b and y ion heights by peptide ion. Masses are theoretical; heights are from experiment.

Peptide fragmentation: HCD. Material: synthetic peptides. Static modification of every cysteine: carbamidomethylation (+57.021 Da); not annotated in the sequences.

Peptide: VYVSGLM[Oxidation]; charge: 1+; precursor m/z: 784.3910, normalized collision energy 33
166.053 ... 100 y1
263.139 ... 52 b2
279.137 ... 35 y2
336.159 ... 16 y3
362.207 ... 10 b3
423.191 ... 37 y4
449.239 ... 2 b4
506.261 ... 5 b5
522.259 ... 10 y5
619.345 ... 3 b6
685.323 ... 2 y6

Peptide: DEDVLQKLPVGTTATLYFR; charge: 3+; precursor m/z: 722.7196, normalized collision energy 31
175.119 ... 9 y1
245.077 ... 43 b2
322.187 ... 8 y2
360.104 ... 100 b3
414.709 ... 4 b7²⁺
459.172 ... 40 b4
471.251 ... 2 b8²⁺
485.251 ... 26 y3
519.777 ... 3 b9²⁺
572.256 ... 18 b5
598.335 ... 23 y4
613.332 ... 18 y11²⁺
669.874 ... 4 y12²⁺
699.382 ... 57 y5
733.922 ... 8 y13²⁺
770.420 ... 52 y6
797.951 ... 4 y14²⁺
828.410 ... 11 b7
841.454 ... 1 b16²⁺
854.493 ... 5 y15²⁺
871.467 ... 31 y7
941.494 ... 42 b8
961.541 ... 4 y17²⁺
972.515 ... 12 y8
1029.536 ... 59 y9
1038.547 ... 1 b9
1128.605 ... 13 y10
1137.615 ... 5 b10
1194.636 ... 2 b11
1225.658 ... 52 y11
1338.742 ... 7 y12

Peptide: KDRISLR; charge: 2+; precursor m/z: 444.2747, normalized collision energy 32
175.119 ... 100 y1
288.203 ... 7 y2
322.714 ... 97 y5²⁺
357.219 ... 5 b6²⁺
375.235 ... 11 y3
380.227 ... 15 y6²⁺
400.230 ... 12 b3
488.319 ... 22 y4
713.430 ... 18 b6